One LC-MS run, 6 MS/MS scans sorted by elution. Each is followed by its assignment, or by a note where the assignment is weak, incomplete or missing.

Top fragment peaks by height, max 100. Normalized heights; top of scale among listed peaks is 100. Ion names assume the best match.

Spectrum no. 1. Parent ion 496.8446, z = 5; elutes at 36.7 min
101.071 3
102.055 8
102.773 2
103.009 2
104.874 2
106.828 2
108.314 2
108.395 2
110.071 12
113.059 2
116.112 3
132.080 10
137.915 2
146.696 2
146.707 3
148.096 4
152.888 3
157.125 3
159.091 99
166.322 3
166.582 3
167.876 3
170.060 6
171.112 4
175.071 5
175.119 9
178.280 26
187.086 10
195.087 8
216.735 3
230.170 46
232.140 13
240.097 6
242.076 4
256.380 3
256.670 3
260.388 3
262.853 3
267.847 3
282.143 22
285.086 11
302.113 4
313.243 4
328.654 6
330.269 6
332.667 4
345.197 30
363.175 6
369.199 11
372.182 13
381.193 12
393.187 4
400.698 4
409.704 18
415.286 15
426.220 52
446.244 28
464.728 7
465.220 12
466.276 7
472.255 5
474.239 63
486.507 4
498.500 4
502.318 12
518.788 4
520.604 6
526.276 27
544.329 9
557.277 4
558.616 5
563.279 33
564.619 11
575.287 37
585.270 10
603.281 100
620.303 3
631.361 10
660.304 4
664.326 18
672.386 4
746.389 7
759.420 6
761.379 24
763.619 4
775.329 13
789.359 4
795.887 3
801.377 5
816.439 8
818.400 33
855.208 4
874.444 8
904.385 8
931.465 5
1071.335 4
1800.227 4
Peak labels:
175.119 y(1)
232.140 y(2)
369.199 y(3)
426.220 y(4)
563.279 y(5)
282.143 y(5)^2+
664.326 y(6)
332.667 y(6)^2+
761.379 y(7)
381.193 y(7)^2+
818.400 y(8)
409.704 y(8)^2+
526.276 y(13)^3+
564.619 y(14)^3+
345.197 b(1)
474.239 b(2)
603.281 b(3)
789.359 b(4)
904.385 b(5)
801.377 y(8)-NH3
400.698 y(8)-H2O^2+
464.728 y(9)-H2O^2+
465.220 y(9)-NH3^2+
585.270 b(3)-H2O
446.244 a(2)
575.287 a(3)
195.087 internal-HG
302.113 internal-WD
393.187 internal-GPTH
415.286 internal-GK[+229.1629]
502.318 internal-SGK[+229.1629]
544.329 internal-GK[+229.1629]E
631.361 internal-SGK[+229.1629]E
672.386 internal-GK[+229.1629]EQ
101.071 imm. Q
102.055 imm. E
110.071 imm. H
159.091 imm. W
230.170 intact tag
Best candidate: [+229.1629]-DEEWDSGK[+229.1629]EQGPTHGHGR
Match confidence: 99%
Chemical formula: C99[13C]8H160N30[15N]2O36
Mass error: -0.6 ppm
Cleavages seen: 13 of 17
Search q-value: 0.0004
Cleavage: one end was not made by the enzyme

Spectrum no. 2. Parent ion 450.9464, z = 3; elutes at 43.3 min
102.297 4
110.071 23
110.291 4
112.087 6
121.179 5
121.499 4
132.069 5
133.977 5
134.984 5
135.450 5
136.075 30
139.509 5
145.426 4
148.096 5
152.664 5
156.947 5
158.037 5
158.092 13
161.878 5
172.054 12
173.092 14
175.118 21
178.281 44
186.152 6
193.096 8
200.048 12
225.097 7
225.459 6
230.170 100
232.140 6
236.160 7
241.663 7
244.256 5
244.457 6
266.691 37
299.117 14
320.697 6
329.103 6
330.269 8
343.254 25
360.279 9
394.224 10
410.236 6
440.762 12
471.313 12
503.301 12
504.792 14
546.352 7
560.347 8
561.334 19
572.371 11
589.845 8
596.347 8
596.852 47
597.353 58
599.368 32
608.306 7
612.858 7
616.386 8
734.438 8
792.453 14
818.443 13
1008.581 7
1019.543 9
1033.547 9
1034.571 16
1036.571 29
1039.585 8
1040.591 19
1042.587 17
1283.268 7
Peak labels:
175.118 y(1)
232.140 y(2)
440.762 y(6)^2+
1008.581 y(7)
504.792 y(7)^2+
343.254 b(1)
471.313 b(2)
599.368 b(4)
560.347 b(6)^2+
158.092 y(1)-NH3
572.371 y(3)-NH3
792.453 y(5)-NH3
112.087 imm. R-NH3
136.075 imm. Y
230.170 intact tag
Best candidate: [+229.1629]-LQAGYK[+229.1629]GR
Match confidence: 95%
Chemical formula: C55[13C]8H105N15[15N]2O15
Mass error: -0.8 ppm
Cleavages seen: 5 of 7
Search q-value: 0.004
Cleavage: one end was not made by the enzyme

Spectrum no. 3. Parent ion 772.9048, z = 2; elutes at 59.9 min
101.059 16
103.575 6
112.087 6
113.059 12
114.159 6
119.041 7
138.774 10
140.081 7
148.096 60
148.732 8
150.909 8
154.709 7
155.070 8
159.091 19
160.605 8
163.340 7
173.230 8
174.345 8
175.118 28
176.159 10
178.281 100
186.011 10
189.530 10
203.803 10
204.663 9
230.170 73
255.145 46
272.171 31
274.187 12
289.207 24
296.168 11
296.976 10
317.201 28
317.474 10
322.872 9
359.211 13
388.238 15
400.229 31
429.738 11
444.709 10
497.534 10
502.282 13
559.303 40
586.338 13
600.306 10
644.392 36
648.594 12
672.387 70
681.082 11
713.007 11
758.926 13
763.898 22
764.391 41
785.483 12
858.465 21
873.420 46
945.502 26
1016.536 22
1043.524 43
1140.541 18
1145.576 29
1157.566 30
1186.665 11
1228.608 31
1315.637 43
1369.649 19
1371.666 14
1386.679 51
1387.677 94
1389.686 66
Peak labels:
175.118 y(1)
272.171 y(2)
400.229 y(3)
600.306 y(5)
873.420 y(7)
1043.524 y(9)
1157.566 y(10)
1228.608 y(11)
317.201 b(1)
388.238 b(2)
502.282 b(3)
559.303 b(4)
672.387 b(5)
858.465 b(6)
945.502 b(7)
1016.536 b(8)
1145.576 b(9)
255.145 y(2)-NH3
1140.541 y(10)-NH3
289.207 a(1)
644.392 a(5)
763.898 precursor-H2O^2+
764.391 precursor-NH3^2+
112.087 imm. R-NH3
159.091 imm. W
230.170 intact tag
Best candidate: [+229.1629]-SANGIWSAEQPR
Match confidence: 99%
Chemical formula: C64[13C]4H106N19[15N]O21
Mass error: +0.3 ppm
Cleavages seen: 11 of 11
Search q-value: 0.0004
Cleavage: one end was not made by the enzyme

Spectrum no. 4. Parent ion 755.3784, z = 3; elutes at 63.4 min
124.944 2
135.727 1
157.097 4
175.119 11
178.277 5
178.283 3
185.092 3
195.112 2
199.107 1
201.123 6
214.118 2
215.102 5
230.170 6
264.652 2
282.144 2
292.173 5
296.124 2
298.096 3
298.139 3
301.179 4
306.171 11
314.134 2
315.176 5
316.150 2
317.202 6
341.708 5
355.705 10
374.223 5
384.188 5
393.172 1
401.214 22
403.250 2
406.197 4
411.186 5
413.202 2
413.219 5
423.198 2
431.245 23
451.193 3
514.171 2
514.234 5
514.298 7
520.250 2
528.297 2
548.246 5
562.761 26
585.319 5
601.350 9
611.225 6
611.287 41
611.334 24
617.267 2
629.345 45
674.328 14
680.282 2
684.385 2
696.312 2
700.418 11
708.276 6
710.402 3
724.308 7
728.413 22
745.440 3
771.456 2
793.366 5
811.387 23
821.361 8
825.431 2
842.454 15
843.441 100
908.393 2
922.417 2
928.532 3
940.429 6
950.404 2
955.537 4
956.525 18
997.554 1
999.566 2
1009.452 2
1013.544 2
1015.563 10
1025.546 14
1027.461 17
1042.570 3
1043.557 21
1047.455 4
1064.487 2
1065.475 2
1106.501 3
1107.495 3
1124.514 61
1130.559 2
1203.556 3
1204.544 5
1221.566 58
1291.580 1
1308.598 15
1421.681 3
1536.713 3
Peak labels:
175.119 y(1)
401.214 y(3)
514.298 y(4)
674.328 y(5)
811.387 y(6)
406.197 y(6)^2+
940.429 y(7)
1027.461 y(8)
514.234 y(8)^2+
1124.514 y(9)
562.761 y(9)^2+
1221.566 y(10)
611.287 y(10)^2+
1308.598 y(11)
1421.681 y(12)
1536.713 y(13)
317.202 b(1)
374.223 b(2)
431.245 b(3)
528.297 b(4)
629.345 b(5)
728.413 b(6)
843.441 b(7)
956.525 b(8)
1043.557 b(9)
384.188 y(3)-NH3
922.417 y(7)-H2O
1009.452 y(8)-H2O
1106.501 y(9)-H2O
1107.495 y(9)-NH3
1203.556 y(10)-H2O
1204.544 y(10)-NH3
1291.580 y(11)-NH3
611.334 b(5)-H2O
710.402 b(6)-H2O
825.431 b(7)-H2O
1025.546 b(9)-H2O
403.250 a(3)
601.350 a(5)
700.418 a(6)
928.532 a(8)
1015.563 a(9)
157.097 internal-SP-CO
185.092 internal-SP
195.112 internal-PP
199.107 internal-PT
201.123 internal-TV
215.102 internal-VN[+0.9840]
282.144 internal-SPP
296.124 internal-PSE-H2O
298.096 internal-HC[+57.0215]
298.139 internal-TVN[+0.9840]-H2O
314.134 internal-PSE
316.150 internal-TVN[+0.9840]
411.186 internal-PPSE
413.202 internal-PTVN[+0.9840]
451.193 internal-PSEH
514.171 internal-SEHC[+57.0215]
548.246 internal-PPSEH
611.225 internal-PSEHC[+57.0215]
708.276 internal-PPSEHC[+57.0215]
724.308 internal-PSEHC[+57.0215]I
230.170 intact tag
Best candidate: [+229.1629]-SGGPTVN[+0.9840]LSPPSEHC[+57.0215]IPER
Match confidence: 99%
Chemical formula: C93[13C]4H155N26[15N]O33S
Mass error: +1.2 ppm
Cleavages seen: 17 of 18
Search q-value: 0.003

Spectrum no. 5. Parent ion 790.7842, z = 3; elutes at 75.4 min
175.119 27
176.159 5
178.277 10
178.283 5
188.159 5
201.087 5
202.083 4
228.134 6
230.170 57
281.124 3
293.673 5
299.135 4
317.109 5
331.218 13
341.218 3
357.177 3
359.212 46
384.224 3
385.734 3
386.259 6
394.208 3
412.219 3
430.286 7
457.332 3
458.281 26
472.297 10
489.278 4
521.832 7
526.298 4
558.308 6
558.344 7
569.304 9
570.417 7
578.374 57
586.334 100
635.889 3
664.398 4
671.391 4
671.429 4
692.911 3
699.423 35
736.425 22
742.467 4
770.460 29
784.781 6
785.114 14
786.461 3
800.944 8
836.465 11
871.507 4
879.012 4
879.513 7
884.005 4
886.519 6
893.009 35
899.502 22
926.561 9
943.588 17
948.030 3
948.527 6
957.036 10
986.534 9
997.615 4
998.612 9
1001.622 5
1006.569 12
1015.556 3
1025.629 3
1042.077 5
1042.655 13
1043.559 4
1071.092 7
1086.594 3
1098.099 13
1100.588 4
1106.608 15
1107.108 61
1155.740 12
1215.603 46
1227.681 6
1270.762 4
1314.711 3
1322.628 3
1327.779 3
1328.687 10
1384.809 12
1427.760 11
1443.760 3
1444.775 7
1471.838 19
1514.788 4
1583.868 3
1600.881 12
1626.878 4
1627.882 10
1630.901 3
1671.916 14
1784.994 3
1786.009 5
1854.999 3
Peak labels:
175.119 y(1)
489.278 y(5)
943.588 y(7)
472.297 y(7)^2+
1042.655 y(8)
521.832 y(8)^2+
1155.740 y(9)
578.374 y(9)^2+
1270.762 y(10)
635.889 y(10)^2+
1327.779 y(11)
664.398 y(11)^2+
1384.809 y(12)
692.911 y(12)^2+
1471.838 y(13)
736.425 y(13)^2+
1600.881 y(14)
800.944 y(14)^2+
1671.916 y(15)
836.465 y(15)^2+
957.036 y(17)^2+
1006.569 y(18)^2+
359.212 b(1)
458.281 b(2)
586.334 b(3)
699.423 b(4)
770.460 b(5)
899.502 b(6)
986.534 b(7)
1043.559 b(8)
1215.603 b(10)
1328.687 b(11)
1427.760 b(12)
893.009 b(13)^2+
1042.077 b(17)^2+
926.561 y(7)-NH3
1025.629 y(8)-NH3
1583.868 y(14)-NH3
948.030 y(17)-H2O^2+
948.527 y(17)-NH3^2+
884.005 b(13)-H2O^2+
331.218 a(1)
430.286 a(2)
558.344 a(3)
671.429 a(4)
742.467 a(5)
871.507 a(6)
1015.556 a(8)
784.781 precursor-H2O^3+
785.114 precursor-NH3^3+
201.087 internal-AE
202.083 internal-SGG
228.134 internal-VQ
299.135 internal-PGGS
317.109 internal-SGGD
341.218 internal-VQL
412.219 internal-PGGSL
457.332 internal-VK[+229.1629]
570.417 internal-LVK[+229.1629]
230.170 intact tag
Best candidate: [+229.1629]-EVQLAESGGDLVK[+229.1629]PGGSLR
Match confidence: 75%

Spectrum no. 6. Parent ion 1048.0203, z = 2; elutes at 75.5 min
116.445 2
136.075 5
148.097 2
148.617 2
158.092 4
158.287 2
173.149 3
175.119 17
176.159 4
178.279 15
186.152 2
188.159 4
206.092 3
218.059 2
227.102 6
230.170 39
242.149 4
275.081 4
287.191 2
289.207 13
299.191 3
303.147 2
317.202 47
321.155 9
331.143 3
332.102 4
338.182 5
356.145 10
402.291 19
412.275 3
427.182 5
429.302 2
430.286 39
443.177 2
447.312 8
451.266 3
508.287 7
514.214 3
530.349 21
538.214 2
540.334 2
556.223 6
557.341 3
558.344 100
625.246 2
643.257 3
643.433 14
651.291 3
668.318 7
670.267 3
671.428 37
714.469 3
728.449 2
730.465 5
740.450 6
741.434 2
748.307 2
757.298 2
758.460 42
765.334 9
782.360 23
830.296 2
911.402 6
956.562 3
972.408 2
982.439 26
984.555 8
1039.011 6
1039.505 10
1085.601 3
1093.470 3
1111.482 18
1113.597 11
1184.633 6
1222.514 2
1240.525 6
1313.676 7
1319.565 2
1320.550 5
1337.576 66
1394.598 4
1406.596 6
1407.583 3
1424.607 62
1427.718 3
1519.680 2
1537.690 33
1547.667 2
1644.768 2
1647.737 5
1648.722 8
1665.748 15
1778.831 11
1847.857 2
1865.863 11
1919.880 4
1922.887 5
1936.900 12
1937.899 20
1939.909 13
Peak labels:
175.119 y(1)
338.182 y(2)
451.266 y(3)
508.287 y(4)
668.318 y(5)
782.360 y(6)
911.402 y(7)
982.439 y(8)
1111.482 y(9)
1240.525 y(10)
1337.576 y(11)
1424.607 y(12)
1537.690 y(13)
1665.748 y(14)
1778.831 y(15)
317.202 b(1)
430.286 b(2)
558.344 b(3)
671.428 b(4)
758.460 b(5)
984.555 b(7)
1113.597 b(8)
1184.633 b(9)
1313.676 b(10)
1427.718 b(11)
1644.768 b(13)
158.092 y(1)-NH3
321.155 y(2)-NH3
651.291 y(5)-NH3
765.334 y(6)-NH3
1093.470 y(9)-H2O
1222.514 y(10)-H2O
1319.565 y(11)-H2O
1320.550 y(11)-NH3
1406.596 y(12)-H2O
1407.583 y(12)-NH3
1519.680 y(13)-H2O
1647.737 y(14)-H2O
1648.722 y(14)-NH3
412.275 b(2)-H2O
540.334 b(3)-H2O
740.450 b(5)-H2O
741.434 b(5)-NH3
289.207 a(1)
402.291 a(2)
530.349 a(3)
643.433 a(4)
730.465 a(5)
956.562 a(7)
1085.601 a(8)
1039.011 precursor-H2O^2+
1039.505 precursor-NH3^2+
218.059 internal-C[+57.0215]G
227.102 internal-PE
242.149 internal-LQ
275.081 internal-NC[+57.0215]
331.143 internal-C[+57.0215]GL
332.102 internal-NC[+57.0215]G
356.145 internal-PEE
427.182 internal-PEEA
443.177 internal-SPEE
556.223 internal-PEEAE
670.267 internal-PEEAEN
136.075 imm. Y
230.170 intact tag
Best candidate: [+229.1629]-SLQISPEEAENC[+57.0215]GLYR
Match confidence: 99%
Chemical formula: C86[13C]4H144N23[15N]O31S
Mass error: +0.3 ppm
Cleavages seen: 15 of 15
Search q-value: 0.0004
Cleavage: one end was not made by the enzyme

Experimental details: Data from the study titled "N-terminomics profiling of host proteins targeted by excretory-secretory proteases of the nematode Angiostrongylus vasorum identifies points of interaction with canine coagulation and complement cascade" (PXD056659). Species in the dataset: Canis lupus familiaris and Angiostrongylus vasorum. The study asks which canine blood proteins are cleaved by excretory/secretory proteins (ESP, containing proteases) of the nematode Angiostrongylus vasorum. Plasma and serum from 5 healthy dogs were incubated with ESP or PBS. N-terminal peptides were enriched by TAILS with TMT10plex labelling, so each run holds all 10 samples of one material, injected in technical triplicate. ProteoMiner enrichment, reduction/alkylation, TMT10plex N-terminal labelling, pooling, trypsin digestion, HPG-ALD polymer negative selection (TAILS), C18 cleanup; nanoLC C18 Orbitrap Fusion Lumos DDA, HCD, positive mode. Sample conditions: material: serum; health: healthy; tmt channels: Angiostrongylus vasorum ESP-treated and PBS control, 5 dogs each; extract: post-polymer N-terminal peptides (TAILS). Peptides were produced with trypsin as the protease. Tandem mass spectra were obtained on Orbitrap Fusion Lumos by means of HCD fragmentation.